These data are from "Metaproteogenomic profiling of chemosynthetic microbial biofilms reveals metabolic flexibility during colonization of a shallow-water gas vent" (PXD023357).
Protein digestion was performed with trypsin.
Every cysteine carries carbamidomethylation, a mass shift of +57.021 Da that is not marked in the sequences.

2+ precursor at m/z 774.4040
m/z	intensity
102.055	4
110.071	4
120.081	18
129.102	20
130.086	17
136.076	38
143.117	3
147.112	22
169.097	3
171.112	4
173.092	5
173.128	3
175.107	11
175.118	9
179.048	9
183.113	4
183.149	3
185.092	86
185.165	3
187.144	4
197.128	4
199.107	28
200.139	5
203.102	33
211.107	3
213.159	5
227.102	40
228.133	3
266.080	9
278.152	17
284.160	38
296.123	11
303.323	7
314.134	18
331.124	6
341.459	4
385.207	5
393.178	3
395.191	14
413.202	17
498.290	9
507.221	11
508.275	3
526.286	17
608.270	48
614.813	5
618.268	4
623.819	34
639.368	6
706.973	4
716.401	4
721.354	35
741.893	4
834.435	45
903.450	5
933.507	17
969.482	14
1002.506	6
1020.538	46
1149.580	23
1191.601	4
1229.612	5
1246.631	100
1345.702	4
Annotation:
102.06  imm E
129.10  y1-H2O
130.09  y1-NH3
147.11  y1
175.11  a2
185.09  b2-H2O
185.17  VL-CO internal
197.13  VP internal
199.11  PE-CO internal
203.10  b2
213.16  VL internal
227.10  PE internal
278.15  y2
284.16  b3-H2O
296.12  PES-H2O internal
314.13  PES internal
331.12  TND internal
393.18  y3
413.20  VPES internal
507.22  y4
526.29  PESVL internal
608.27  y5
614.81  y11-H2O²⁺
623.82  y11²⁺
639.37  PESVLI internal
721.35  y6
834.44  y7
933.51  y8
1020.54  y9
1149.58  y10
1229.61  y11-NH3
1246.63  y11
1345.70  y12
Proposed sequence: TTVPESVLITNDMK
Estimated confidence: very strong
Modifications: none; Formula: C66H114N16O24S; Calculated monoisotopic mass: 1546.7913 Da; Mass error: +1.4 ppm; Intensity explained: 78%; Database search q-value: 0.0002; Measured neutral mass: 1546.793 Da; Residues the ladder does not order: none